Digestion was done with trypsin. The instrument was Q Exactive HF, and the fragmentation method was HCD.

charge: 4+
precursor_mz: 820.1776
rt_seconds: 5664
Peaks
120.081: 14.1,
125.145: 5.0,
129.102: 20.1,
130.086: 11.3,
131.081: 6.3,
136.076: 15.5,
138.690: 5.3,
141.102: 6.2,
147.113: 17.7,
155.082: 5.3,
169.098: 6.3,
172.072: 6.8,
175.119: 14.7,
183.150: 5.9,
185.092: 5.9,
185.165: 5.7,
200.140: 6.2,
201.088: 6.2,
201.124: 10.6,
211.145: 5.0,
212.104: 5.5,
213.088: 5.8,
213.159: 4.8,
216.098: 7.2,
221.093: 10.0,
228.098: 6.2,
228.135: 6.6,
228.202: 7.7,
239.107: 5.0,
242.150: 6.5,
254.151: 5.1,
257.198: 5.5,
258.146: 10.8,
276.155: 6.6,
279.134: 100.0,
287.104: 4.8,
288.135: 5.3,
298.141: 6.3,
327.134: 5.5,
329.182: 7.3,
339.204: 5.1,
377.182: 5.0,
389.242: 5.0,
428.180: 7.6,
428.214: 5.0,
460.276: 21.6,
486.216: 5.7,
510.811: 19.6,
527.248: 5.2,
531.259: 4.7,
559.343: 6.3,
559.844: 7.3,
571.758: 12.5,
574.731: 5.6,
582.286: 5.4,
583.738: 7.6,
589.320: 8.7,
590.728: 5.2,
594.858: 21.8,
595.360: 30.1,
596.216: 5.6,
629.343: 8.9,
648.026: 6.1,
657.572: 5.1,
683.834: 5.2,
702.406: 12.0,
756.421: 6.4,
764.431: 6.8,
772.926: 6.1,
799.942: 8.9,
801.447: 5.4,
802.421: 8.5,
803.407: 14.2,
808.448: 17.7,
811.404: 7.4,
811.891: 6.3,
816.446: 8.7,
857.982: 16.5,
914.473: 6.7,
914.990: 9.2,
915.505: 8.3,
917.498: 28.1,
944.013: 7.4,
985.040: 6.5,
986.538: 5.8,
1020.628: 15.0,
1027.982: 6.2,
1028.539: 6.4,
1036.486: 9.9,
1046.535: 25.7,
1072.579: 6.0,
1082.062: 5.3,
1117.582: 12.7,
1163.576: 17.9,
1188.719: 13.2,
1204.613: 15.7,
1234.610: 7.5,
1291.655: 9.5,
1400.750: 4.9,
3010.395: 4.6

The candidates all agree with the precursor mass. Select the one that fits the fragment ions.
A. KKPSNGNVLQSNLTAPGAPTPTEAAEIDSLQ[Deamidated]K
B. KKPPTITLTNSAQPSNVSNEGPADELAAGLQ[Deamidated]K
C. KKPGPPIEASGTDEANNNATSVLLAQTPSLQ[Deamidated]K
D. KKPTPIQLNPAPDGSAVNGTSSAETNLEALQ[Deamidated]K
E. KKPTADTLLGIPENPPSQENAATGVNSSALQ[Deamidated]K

Option D. Compare the matched b and y ions: 5 for A, 5 for B, 7 for C, 24 for D and 6 for E.

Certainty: 99%
Peak assignments:
* 129.102 = b2++
* 130.086 = y1-NH3
* 147.113 = y1
* 216.098 = internal-GSA
* 257.198 = b2
* 258.146 = y2-H2O
* 276.155 = y2
* 329.182 = internal-TNL
* 339.204 = internal-PIQ
* 389.242 = y3
* 428.180 = internal-PDGSA
* 428.214 = internal-NLEA
* 460.276 = y4
* 510.811 = b9++
* 527.248 = internal-PDGSAV
* 559.343 = b10++
* 559.844 = b10++ isotope
* 589.320 = y5
* 594.858 = b11++
* 595.360 = b11++ isotope
* 629.343 = b19+++
* 702.406 = y6
* 772.926 = b15++
* 799.942 = b16-NH3++
* 808.448 = b16++
* 816.446 = y7
* 857.982 = b17++
* 914.990 = b18++
* 917.498 = y8
* 985.040 = b20-H2O++
* 1020.628 = b9
* 1028.539 = y9-H2O
* 1036.486 = y21-H2O++
* 1046.535 = y9
* 1117.582 = y10
* 1188.719 = b11
* 1204.613 = y11
* 1234.610 = y25-NH3++
* 1291.655 = y12